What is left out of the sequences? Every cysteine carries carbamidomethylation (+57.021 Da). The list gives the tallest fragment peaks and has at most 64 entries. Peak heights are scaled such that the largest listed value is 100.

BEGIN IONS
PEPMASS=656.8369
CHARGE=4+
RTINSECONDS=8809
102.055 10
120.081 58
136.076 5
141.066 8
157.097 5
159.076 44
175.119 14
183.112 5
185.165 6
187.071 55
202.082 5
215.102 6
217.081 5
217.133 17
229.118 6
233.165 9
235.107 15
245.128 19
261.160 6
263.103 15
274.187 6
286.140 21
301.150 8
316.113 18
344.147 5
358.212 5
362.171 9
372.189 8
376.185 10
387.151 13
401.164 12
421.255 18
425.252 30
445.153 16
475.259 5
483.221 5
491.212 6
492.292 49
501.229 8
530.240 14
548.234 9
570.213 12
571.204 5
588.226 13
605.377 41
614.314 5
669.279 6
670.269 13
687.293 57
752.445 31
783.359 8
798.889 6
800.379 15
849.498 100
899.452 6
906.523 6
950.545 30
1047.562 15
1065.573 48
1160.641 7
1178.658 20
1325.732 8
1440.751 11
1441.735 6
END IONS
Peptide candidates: {"DAEASNVLVGEVDFLDTPFIAFVR": "near certain, 99%"}
Modified residues: none; Molecular formula: C120H182N28O38; Calculated mass: 2623.3170 Da; Backbone bonds with an ion: 19 of 23; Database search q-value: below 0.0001; Species: Mus musculus
Annotation: 175.119 -> y1, 274.187 -> y2, 421.255 -> y3, 492.292 -> y4, 605.377 -> y5, 752.445 -> y6, 849.498 -> y7, 425.252 -> y7²⁺, 950.545 -> y8, 1065.573 -> y9, 1178.658 -> y10, 1325.732 -> y11, 1440.751 -> y12, 187.071 -> b2, 316.113 -> b3, 387.151 -> b4, 588.226 -> b6, 687.293 -> b7, 800.379 -> b8, 899.452 -> b9, 1047.562 -> y9-H2O, 1160.641 -> y10-H2O, 570.213 -> b6-H2O, 571.204 -> b6-NH3, 669.279 -> b7-H2O, 670.269 -> b7-NH3, 783.359 -> b8-NH3, 159.076 -> a2, 157.097 -> internal-VG, 202.082 -> internal-SN, 215.102 -> internal-VD, 217.081 -> internal-DT, 217.133 -> internal-PF-CO, 229.118 -> internal-EV, 233.165 -> internal-FL-CO, 235.107 -> internal-DF-CO, 245.128 -> internal-PF, 261.160 -> internal-FL, 263.103 -> internal-DF, 286.140 -> internal-VGE, 301.150 -> internal-SNV, 344.147 -> internal-EVD, 358.212 -> internal-PFI, 362.171 -> internal-VDF, 372.189 -> internal-ASNV, 376.185 -> internal-DFL, 401.164 -> internal-GEVD, 491.212 -> internal-EVDF, 102.055 -> imm(E), 120.081 -> imm(F)

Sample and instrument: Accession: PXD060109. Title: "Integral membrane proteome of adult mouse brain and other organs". The sample analysed here came from Mus musculus. Sample conditions: genotype: wild type; material: kidney; extract: integral membrane fraction (carbonate-extracted); time: adult. Digested with trypsin.